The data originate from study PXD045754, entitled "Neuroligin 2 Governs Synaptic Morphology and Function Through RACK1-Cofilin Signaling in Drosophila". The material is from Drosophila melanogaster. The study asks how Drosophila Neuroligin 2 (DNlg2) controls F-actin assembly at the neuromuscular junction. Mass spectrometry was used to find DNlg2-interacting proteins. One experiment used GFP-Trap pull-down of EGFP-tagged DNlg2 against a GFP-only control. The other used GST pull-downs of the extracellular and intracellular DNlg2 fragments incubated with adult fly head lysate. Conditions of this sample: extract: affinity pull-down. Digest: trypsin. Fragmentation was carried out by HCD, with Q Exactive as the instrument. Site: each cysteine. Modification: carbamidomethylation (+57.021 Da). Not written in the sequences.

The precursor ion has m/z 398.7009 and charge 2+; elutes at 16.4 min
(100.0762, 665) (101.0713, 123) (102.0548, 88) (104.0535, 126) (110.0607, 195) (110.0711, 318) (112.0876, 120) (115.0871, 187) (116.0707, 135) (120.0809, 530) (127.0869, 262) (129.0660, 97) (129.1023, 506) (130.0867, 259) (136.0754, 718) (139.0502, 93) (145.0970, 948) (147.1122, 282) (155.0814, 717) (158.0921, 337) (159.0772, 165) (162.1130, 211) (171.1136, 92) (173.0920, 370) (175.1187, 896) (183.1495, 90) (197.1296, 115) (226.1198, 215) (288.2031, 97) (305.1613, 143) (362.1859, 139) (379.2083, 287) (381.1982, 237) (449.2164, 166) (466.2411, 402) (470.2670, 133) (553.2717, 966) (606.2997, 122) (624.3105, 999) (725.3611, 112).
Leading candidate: ATASSGFR
Posterior probability: 99%
Alternative assignments: none close
Modified residues: none
Molecular formula: C33H53N11O12
Calculated monoisotopic mass: 795.3875 Da
Matched intensity: 60%
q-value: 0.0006
Source protein: Uninflatable, isoform C (uif, E1JHA6)
Taxon: Drosophila melanogaster
Fragment annotation: 624.3105 is y6, 553.2717 is y5, 145.0970 is a2, 175.1187 is y1, 155.0814 is b2-H2O, 120.0809 is imm F, 466.2411 is y4, 173.0920 is b2, 158.0921 is y1-NH3, 379.2083 is y3, 226.1198 is b3-H2O, 449.2164 is y4-NH3, 159.0772 is AS internal, 305.1613 is y2-NH3, 362.1859 is y3-NH3, 606.2997 is y6-H2O, 112.0876 is imm R-NH3, 725.3611 is y7